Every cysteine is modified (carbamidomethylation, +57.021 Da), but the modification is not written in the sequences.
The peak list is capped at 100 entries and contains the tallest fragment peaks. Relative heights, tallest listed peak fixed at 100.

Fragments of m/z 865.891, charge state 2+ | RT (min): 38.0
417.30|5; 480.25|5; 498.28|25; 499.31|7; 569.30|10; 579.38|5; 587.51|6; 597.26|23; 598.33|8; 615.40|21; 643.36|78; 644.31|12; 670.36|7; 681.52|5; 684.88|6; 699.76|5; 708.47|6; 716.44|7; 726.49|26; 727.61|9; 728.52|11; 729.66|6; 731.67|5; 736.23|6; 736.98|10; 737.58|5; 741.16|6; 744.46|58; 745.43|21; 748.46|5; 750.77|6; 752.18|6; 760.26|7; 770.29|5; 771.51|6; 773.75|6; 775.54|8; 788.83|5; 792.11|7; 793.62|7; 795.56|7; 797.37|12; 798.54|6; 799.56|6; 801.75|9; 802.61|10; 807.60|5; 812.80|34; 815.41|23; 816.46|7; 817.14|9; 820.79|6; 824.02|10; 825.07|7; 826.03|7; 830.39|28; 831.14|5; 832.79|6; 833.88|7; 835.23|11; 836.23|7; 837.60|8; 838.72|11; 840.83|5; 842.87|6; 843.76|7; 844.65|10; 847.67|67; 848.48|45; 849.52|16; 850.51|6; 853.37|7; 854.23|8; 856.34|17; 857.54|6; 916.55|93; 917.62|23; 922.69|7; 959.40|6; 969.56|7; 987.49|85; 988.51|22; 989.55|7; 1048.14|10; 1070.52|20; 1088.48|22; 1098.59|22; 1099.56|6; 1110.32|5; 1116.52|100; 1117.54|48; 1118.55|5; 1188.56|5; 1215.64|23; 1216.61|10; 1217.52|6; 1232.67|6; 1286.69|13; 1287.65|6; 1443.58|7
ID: EEGEAVEAGDTPEELR, probability 99%
Chemical formula: C70H111N19O32
Intensity explained: 57%
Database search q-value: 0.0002
Order not fixed by the main ion series: G3-E4, G9-D10, P12-E14, L15-R16
Fragment ions:
| m/z | ion |
|---|---|
| 498.28 | b5-H2O |
| 499.31 | b5-H2O+i |
| 597.26 | b6-H2O |
| 615.40 | b6 |
| 643.36 | y5 |
| 644.31 | y5+i |
| 716.44 | a7 |
| 726.49 | y6-H2O or b7-H2O |
| 736.98 | y14^2 |
| 744.46 | y6 |
| 745.43 | y6+i |
| 797.37 | b8-H2O |
| 798.54 | b8-H2O+i |
| 801.75 | y15^2 |
| 815.41 | b8 |
| 816.46 | b8+i |
| 916.55 | y8 |
| 917.62 | y8+i |
| 987.49 | y9 |
| 988.51 | y9+i |
| 1070.52 | b11-H2O |
| 1088.48 | b11 |
| 1098.59 | y10-H2O |
| 1116.52 | y10 |
| 1117.54 | y10+i |
| 1215.64 | y11 |
| 1216.61 | y11+i |
| 1286.69 | y12 |
| 1287.65 | y12+i |
| 1443.58 | b14 |

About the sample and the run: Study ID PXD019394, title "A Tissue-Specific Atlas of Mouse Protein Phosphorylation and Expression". organism=Mus musculus. Sample conditions: run type: fraction series; material: brain; extract: whole proteome, in-gel tryptic digest; fraction: 3. The protease here was trypsin. Data were collected with CID fragmentation on LTQ Orbitrap. MS2 resolution: low (0.5 m/z tolerance).